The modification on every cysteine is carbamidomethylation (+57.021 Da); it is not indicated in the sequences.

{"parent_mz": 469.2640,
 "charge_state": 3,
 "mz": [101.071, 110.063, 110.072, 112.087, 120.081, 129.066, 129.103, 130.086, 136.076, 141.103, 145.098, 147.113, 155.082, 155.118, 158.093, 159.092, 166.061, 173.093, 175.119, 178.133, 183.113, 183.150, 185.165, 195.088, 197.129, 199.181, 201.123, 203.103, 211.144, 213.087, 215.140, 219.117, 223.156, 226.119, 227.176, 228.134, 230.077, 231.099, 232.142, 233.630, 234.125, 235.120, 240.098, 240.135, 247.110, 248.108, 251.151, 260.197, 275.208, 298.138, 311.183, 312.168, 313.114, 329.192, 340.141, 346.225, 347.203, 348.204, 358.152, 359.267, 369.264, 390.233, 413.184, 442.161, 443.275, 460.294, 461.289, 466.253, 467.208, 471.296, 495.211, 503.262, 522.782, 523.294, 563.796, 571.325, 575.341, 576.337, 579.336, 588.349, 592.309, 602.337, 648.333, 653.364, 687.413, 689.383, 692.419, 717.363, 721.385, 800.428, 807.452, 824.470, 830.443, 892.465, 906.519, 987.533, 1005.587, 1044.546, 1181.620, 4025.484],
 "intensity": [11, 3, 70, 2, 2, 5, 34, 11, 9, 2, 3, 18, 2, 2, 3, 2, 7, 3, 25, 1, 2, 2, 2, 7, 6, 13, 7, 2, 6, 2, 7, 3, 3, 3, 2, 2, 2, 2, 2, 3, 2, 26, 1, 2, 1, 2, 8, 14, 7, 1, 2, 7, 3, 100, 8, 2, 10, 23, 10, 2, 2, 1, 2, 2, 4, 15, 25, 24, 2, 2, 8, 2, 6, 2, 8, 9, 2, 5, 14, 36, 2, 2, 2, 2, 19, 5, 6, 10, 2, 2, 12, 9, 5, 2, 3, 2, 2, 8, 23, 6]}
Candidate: HPLLQQNDTVIK
Reliability: near certain
Formula: C62H104N18O19; Monoisotopic mass: 1404.7725 Da; Precursor mass error: -1.7 ppm; Cleavages seen: 8 of 11; Neutral mass: 1404.770 Da
Peaks accounted for: 101.071 immonium Q; 110.072 immonium H; 129.103 y1-18; 130.086 y1-17; 147.113 y1; 235.120 b2; 260.197 y2; 348.204 b3; 359.267 y3; 443.275 b4-18; 461.289 b4; 575.341 y5; 689.383 y6

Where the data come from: Biological source: Verticillium dahliae JR2. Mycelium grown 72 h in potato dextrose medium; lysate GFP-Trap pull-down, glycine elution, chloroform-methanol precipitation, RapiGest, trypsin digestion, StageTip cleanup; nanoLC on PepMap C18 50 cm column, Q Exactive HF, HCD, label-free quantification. Conditions of this sample: strain: JR2; material: mycelium; medium: potato dextrose medium; time: 72 h growth; extract: GFP-Trap affinity pull-down. enzyme=trypsin. Instrument of acquisition: Q Exactive HF. Fragment m/z values are singly charged equivalents where a charge could be assigned, and as recorded otherwise.